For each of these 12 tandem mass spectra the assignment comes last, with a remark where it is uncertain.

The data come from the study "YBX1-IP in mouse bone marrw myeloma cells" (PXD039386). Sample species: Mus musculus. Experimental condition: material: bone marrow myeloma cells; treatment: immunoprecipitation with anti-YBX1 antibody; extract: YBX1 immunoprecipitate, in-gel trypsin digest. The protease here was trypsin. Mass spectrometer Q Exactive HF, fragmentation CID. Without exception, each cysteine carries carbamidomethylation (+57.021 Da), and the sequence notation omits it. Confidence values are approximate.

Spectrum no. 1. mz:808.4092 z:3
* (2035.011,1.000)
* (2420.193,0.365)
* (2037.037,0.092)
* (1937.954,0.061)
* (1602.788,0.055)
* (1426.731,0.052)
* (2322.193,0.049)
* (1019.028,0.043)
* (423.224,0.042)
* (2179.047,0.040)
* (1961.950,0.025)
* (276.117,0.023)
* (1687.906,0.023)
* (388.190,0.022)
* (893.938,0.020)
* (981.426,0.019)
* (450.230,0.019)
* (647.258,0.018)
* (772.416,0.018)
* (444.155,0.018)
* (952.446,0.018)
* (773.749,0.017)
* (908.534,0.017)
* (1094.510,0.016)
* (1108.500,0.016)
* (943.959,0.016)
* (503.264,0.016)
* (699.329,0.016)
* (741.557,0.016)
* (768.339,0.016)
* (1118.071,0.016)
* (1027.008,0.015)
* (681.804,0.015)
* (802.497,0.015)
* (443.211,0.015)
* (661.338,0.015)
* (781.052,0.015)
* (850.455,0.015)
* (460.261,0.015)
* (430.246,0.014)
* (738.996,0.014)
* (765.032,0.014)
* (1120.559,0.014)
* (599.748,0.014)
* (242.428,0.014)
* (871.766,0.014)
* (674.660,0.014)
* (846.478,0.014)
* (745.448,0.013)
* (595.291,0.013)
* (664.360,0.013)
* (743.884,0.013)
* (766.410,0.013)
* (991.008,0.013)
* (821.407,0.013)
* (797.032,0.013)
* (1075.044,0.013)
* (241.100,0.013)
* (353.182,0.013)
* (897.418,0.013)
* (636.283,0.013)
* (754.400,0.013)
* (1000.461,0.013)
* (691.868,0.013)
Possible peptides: {"TSSLPPLDWPLPTHFGQCELK": 0.75}
Fragment ions: {"b3": 276.117, "int. PPLD": 423.224, "y8-H2O": 1000.461, "y19++": 1118.071, "y12": 1426.731, "y16": 1937.954, "b18": 2035.011, "y20": 2322.193}

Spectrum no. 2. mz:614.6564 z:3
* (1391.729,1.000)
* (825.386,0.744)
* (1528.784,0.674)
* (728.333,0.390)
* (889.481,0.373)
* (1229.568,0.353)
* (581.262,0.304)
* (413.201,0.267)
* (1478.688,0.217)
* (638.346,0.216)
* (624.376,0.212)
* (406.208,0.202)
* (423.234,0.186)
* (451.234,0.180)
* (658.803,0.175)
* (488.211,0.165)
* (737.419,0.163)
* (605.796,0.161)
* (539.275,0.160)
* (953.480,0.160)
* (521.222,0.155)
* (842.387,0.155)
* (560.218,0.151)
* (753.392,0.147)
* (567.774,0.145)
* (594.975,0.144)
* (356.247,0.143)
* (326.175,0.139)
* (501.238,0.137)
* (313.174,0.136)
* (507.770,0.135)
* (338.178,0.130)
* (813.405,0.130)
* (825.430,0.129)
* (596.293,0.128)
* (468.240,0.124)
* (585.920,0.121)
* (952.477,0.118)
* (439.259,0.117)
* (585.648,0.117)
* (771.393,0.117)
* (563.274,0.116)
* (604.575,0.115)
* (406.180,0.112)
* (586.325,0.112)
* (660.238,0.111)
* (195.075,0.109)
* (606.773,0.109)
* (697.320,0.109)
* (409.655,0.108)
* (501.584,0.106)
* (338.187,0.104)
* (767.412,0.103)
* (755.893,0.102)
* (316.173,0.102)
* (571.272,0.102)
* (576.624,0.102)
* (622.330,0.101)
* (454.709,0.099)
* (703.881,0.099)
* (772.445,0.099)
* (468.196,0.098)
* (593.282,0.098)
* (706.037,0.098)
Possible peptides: {"AELHPVELKPFQDYR": 0.99}
Fragment ions: {"y2": 338.178, "y6++": 413.201, "a4": 423.234, "b4": 451.234, "y7-H2O++": 468.240, "int. PFQD": 488.211, "y4": 581.262, "y5": 728.333, "y12-H2O++": 755.893, "y6": 825.386, "b14-H2O++": 825.430, "b8": 889.481, "y7": 953.480, "y11": 1391.729, "y12": 1528.784}

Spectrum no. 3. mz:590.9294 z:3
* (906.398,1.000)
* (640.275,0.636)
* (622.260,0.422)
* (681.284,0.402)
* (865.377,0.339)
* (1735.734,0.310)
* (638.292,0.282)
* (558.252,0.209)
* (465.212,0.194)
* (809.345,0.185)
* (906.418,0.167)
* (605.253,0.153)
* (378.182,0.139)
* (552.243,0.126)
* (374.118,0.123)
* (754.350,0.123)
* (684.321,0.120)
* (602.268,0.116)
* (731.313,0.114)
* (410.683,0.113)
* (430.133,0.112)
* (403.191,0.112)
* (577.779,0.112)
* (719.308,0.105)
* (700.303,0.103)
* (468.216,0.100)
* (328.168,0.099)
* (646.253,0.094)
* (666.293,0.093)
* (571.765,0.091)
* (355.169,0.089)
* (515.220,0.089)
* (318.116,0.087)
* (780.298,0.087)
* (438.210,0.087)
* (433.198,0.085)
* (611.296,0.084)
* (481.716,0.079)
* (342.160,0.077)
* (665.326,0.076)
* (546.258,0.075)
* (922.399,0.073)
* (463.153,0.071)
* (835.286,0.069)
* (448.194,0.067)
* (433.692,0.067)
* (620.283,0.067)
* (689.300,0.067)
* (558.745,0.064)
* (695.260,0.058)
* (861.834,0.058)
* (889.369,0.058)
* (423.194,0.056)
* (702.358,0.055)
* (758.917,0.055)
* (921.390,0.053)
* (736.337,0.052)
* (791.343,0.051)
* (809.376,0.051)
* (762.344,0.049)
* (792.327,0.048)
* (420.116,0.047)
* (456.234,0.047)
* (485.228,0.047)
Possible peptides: {"AEGHASSPQPQSEGTCK": 0.90}
Fragment ions: {"b9++": 433.198, "b5-H2O": 448.194, "y4": 465.212, "b10++": 481.716, "b7-H2O": 622.260, "b7": 640.275, "y6": 681.284, "b8-H2O": 719.308, "y7-H2O": 791.343, "y7-NH3": 792.327, "y7": 809.345, "b9": 865.377, "y8-NH3": 889.369, "y8": 906.398}

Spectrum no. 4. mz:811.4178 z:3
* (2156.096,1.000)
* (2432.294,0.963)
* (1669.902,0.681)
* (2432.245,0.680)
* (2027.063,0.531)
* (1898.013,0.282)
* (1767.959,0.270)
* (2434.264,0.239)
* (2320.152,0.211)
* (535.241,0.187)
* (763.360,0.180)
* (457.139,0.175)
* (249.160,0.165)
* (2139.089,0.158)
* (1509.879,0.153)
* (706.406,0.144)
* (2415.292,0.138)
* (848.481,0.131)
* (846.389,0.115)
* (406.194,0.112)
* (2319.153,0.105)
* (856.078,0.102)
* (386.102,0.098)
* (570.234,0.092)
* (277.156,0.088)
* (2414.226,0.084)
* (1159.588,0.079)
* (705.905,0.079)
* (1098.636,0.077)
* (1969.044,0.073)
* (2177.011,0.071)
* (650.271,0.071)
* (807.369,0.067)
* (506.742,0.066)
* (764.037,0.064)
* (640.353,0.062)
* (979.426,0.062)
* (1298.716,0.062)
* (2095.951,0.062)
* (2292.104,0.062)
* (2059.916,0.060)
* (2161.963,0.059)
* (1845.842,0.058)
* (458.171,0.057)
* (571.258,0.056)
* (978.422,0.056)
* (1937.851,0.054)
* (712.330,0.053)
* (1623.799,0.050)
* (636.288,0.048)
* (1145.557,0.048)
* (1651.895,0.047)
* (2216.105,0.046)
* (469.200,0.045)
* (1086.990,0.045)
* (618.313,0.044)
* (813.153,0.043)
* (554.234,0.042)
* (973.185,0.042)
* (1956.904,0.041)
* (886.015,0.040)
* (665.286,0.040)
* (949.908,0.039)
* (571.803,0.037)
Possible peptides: {"LYEEEVCVLQAHISDTSVIVK": 0.90}
Fragment ions: {"a2": 249.160, "b2": 277.156, "b3": 406.194, "b4": 535.241, "y12-H2O++": 640.353, "y13++": 705.905, "b6": 763.360, "y8": 848.481, "y10": 1098.636, "y14": 1509.879, "y15-H2O": 1651.895, "y15": 1669.902, "y17": 1898.013, "b17-H2O": 1956.904, "y18": 2027.063, "y19-NH3": 2139.089, "y19": 2156.096, "y20": 2319.153, "y20 iso1": 2320.152, "parent": 2432.245}

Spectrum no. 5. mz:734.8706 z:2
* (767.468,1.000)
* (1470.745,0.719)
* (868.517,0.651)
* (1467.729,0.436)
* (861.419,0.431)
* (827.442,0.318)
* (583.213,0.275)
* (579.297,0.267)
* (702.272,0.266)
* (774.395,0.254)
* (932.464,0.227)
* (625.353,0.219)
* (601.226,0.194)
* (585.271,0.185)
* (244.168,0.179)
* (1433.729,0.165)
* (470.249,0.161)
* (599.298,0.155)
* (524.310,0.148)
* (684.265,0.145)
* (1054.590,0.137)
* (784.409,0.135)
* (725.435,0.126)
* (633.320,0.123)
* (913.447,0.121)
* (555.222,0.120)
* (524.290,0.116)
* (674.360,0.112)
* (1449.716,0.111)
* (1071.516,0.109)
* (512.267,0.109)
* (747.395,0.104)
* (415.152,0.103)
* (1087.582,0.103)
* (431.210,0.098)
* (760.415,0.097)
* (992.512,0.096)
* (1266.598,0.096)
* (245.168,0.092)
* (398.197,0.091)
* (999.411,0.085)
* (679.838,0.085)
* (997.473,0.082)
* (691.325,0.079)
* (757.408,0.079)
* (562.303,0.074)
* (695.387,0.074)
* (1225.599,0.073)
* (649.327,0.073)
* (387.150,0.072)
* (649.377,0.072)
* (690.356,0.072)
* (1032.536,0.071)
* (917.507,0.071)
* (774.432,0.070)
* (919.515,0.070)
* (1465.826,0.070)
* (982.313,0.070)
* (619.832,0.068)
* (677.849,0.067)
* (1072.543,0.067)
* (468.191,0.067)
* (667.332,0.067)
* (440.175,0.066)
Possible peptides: {"DPDSWTPEALIPK": 0.90}
Fragment ions: {"y2": 244.168, "a4": 387.150, "b4": 415.152, "int. PEALI": 524.310, "y10-H2O++": 562.303, "b5-H2O": 583.213, "b5": 601.226, "y11-H2O++": 619.832, "b6-H2O": 684.265, "b6": 702.272, "y7": 767.468, "y8": 868.517, "b9": 999.411, "y9": 1054.590}

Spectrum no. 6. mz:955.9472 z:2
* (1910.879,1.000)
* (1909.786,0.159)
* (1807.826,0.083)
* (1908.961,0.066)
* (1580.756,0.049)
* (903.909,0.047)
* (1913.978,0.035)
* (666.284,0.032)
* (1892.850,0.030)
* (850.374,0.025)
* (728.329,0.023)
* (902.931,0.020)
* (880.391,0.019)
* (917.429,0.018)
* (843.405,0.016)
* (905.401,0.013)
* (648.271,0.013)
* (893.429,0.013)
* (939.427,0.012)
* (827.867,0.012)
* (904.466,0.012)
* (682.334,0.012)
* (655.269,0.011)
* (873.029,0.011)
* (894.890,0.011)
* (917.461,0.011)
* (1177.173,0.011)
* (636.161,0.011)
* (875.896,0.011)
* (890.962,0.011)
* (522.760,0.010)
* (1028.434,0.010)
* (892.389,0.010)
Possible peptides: {"SQDPTHPSAPQEVTDSSK": 0.60}
Fragment ions: {"b6-H2O": 648.271, "b6": 666.284, "b8": 850.374, "y8": 893.429, "y17-NH3++": 903.909, "y15": 1580.756, "parent": 1910.879}

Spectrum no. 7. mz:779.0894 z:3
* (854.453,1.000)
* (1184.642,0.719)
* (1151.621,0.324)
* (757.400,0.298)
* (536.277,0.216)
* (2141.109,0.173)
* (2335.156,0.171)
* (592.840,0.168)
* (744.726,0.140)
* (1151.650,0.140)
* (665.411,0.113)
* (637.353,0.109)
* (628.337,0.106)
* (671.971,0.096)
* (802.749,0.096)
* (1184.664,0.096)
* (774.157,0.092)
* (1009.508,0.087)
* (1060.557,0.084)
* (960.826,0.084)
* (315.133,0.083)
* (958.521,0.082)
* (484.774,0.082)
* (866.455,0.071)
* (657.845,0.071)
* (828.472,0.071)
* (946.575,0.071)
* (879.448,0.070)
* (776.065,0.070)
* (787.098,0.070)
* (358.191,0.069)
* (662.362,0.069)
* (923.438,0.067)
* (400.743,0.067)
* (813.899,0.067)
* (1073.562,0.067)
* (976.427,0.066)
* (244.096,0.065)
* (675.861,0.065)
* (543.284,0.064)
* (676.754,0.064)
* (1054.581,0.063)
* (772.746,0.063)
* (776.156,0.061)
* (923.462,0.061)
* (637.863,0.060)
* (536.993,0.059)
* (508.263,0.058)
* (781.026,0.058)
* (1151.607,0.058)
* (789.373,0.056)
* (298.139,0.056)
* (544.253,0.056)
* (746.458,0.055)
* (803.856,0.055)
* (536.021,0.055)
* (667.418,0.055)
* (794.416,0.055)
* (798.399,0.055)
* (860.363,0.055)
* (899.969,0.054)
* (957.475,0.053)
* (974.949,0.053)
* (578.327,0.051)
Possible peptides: {"RPALLNYENLPSLPPVWEAR": 0.90}
Fragment ions: {"b9++": 536.277, "y4-NH3": 544.253, "b6": 665.411, "b12-H2O++": 675.861, "y6": 757.400, "b7": 828.472, "y7": 854.453, "y10": 1151.621, "b10": 1184.642}

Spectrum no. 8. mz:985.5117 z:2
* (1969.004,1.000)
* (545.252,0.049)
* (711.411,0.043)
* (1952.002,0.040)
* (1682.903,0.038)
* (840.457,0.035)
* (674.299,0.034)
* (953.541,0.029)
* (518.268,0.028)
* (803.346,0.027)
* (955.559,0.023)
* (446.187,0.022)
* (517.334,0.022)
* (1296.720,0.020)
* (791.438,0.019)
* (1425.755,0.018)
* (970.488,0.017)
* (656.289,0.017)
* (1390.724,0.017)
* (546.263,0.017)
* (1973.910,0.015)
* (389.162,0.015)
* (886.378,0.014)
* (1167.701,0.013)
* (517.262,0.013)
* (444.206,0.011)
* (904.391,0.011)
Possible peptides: {"TGETGVEETILEGHLGVTK": 0.99}
Fragment ions: {"b4": 389.162, "b5": 446.187, "a6": 517.262, "y5": 517.334, "b6": 545.252, "b7-H2O": 656.289, "b7": 674.299, "y7": 711.411, "y15++": 791.438, "b8": 803.346, "y8": 840.457, "b9-H2O": 886.378, "b9": 904.391, "y9": 953.541, "y12": 1296.720, "y13": 1425.755, "y16": 1682.903}

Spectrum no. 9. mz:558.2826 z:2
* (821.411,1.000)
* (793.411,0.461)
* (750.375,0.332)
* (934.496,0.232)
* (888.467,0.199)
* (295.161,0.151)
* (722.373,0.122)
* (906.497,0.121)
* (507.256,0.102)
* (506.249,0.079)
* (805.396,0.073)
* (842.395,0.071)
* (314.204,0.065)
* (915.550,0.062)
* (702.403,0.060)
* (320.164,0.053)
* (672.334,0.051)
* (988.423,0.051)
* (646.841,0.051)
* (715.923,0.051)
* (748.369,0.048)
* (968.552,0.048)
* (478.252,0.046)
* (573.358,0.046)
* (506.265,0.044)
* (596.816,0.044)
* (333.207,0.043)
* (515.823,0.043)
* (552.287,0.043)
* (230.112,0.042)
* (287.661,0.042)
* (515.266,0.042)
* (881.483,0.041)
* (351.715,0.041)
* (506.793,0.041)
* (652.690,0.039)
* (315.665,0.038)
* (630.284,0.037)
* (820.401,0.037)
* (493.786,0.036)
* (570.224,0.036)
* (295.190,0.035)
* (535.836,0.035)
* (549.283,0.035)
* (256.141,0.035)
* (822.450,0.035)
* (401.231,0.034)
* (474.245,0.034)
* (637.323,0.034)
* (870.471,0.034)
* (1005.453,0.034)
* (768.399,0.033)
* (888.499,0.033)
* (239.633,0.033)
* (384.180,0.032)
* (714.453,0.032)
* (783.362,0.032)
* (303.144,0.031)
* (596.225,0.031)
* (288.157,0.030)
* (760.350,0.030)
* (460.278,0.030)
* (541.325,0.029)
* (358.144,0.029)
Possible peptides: {"RYWPFALY": 0.90}
Fragment ions: {"b2-NH3": 303.144, "b3": 506.249, "parent-H2O++": 549.283, "b5": 750.375, "a6": 793.411, "b6": 821.411, "a7": 906.497, "b7": 934.496}

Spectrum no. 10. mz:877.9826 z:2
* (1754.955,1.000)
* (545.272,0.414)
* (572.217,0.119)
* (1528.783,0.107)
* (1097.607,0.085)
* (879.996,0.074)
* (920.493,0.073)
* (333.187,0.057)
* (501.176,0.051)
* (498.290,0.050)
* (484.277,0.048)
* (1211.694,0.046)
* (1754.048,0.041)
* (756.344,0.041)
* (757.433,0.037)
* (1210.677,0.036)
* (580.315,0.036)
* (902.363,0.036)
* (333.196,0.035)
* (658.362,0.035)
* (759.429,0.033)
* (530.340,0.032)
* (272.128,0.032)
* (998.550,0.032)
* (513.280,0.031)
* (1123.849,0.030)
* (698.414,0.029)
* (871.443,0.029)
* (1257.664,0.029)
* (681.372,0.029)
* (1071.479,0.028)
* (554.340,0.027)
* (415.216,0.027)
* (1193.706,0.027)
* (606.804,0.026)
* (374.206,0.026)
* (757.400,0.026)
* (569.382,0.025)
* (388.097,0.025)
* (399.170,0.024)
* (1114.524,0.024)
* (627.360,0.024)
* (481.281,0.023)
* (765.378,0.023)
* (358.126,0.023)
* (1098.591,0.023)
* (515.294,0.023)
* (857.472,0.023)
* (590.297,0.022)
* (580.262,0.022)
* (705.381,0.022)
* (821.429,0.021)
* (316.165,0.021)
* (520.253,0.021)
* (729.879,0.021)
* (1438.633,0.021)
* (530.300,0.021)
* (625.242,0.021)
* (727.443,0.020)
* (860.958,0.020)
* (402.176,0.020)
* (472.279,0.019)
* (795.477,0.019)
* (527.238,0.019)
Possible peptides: {"LLAAEVTHYVIPDWK": 0.99}
Fragment ions: {"int. AAE": 272.128, "y2-NH3": 316.165, "y2": 333.196, "int. PDW": 399.170, "b5": 498.290, "y4": 545.272, "y5": 658.362, "b7": 698.414, "y6": 757.433, "y14++": 821.429, "y7": 920.493, "b9": 998.550, "b10": 1097.607, "b11": 1210.677, "y10": 1257.664, "y13": 1528.783, "parent": 1754.955}

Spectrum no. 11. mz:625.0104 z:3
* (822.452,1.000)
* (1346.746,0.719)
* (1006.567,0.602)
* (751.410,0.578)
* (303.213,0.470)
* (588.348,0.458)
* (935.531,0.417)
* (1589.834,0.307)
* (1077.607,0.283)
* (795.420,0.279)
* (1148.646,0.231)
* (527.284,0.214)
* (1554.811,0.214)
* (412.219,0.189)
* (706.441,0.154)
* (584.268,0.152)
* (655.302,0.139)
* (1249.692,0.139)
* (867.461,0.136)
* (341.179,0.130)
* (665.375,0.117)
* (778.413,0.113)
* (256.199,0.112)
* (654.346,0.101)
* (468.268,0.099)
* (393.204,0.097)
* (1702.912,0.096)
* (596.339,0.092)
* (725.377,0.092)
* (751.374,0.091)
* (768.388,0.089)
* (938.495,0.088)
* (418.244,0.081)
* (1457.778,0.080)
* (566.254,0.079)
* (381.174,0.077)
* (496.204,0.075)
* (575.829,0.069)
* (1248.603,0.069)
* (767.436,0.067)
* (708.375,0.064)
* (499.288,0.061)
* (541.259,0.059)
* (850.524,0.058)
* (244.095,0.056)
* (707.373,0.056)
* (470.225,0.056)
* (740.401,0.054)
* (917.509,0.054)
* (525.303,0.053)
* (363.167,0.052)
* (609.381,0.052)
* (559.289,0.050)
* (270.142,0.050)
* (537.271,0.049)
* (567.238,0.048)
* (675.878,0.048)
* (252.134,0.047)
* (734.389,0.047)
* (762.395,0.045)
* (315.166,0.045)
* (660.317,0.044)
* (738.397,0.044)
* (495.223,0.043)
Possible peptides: {"VQKM[Oxidation]HRAATVIQATFR": 0.85}
Fragment ions: {"b4++": 252.134, "y8++": 468.268, "b6-H2O": 778.413, "b7": 867.461, "y8": 935.531, "b8": 938.495, "y9": 1006.567, "y10": 1077.607}

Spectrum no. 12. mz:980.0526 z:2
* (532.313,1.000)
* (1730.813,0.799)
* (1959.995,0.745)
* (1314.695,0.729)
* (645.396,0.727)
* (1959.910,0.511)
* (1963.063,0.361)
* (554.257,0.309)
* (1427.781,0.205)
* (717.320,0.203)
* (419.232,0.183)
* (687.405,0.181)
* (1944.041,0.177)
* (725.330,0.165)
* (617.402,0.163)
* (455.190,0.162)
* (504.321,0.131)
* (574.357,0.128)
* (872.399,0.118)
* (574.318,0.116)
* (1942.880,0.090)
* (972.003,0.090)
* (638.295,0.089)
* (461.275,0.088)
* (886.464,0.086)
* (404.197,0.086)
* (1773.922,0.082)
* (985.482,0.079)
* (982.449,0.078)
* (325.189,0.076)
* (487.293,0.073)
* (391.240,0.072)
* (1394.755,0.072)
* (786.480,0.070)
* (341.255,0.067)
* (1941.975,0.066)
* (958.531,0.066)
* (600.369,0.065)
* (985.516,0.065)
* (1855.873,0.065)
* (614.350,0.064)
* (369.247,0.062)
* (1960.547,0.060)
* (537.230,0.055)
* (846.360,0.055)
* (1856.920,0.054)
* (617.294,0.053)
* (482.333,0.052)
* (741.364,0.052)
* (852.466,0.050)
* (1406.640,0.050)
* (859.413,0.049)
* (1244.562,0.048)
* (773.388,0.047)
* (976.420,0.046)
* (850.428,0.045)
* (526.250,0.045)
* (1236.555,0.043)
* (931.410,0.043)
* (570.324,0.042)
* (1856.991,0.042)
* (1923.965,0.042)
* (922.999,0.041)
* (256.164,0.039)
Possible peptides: {"IAALYIPESSQVIGLDAAK": 0.90}
Fragment ions: {"b3": 256.164, "a4": 341.255, "b4": 369.247, "int. AALY": 419.232, "int. ALYI": 461.275, "int. LYIP": 487.293, "a5": 504.321, "b5": 532.313, "y6": 574.318, "a6": 617.402, "b6": 645.396, "y7": 687.405, "y8": 786.480, "y16++": 852.466, "b9": 958.531, "y13": 1314.695, "y14": 1427.781}